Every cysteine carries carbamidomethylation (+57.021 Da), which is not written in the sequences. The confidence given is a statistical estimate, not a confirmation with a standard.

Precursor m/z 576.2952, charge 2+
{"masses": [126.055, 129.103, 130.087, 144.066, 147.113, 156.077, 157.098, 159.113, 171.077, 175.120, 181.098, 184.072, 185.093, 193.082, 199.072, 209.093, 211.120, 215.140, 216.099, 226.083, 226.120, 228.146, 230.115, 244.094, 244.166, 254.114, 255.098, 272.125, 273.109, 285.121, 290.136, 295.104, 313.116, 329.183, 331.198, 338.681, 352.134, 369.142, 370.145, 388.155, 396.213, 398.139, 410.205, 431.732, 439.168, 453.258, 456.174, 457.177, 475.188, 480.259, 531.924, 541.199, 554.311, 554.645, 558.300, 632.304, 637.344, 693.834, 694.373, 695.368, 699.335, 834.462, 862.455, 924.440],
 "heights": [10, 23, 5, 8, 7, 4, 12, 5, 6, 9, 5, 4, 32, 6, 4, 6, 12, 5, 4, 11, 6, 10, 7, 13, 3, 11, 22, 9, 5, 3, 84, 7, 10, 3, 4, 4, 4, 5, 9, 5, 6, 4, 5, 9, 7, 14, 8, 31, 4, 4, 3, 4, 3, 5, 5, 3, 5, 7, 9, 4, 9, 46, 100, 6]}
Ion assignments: internal PS-CO (157.098) | internal PS (185.093) | y(2) (193.082) | b(2)-NH3 (211.120) | internal PQ (226.120) | b(2) (228.146) | y(3)-H2O (272.125) | y(3) (290.136) | b(7)-H2O 2+ (338.681) | b(8) 2+ (396.213) | internal PQPS (410.205) | b(9) 2+ (431.732) | b(4) (453.258) | b(10) 2+ (480.259) | b(6) (637.344) | y(8) (699.335) | a(9) (834.462) | b(9) (862.455) | y(10) (924.440)
Interpretation: ARPQPSGPAPSS
Assignment confidence: 99%
Mods: none | Calculated mass: 1150.5731 Da | Bonds covered: 6 of 11 | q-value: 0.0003 | From protein: Non-structural maintenance of chromosomes element 3 homolog (NSMCE3, Q96MG7) | Neutral mass: 1150.576 Da | Order not shown by the fragments: A1-R2, P3-Q4, P5-S6, G7-P8

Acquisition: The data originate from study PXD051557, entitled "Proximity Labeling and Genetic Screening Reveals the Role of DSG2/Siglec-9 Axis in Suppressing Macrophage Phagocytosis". Taxon: Homo sapiens. Protease for the digest: trypsin. Mass spectrometer Q Exactive, fragmentation HCD.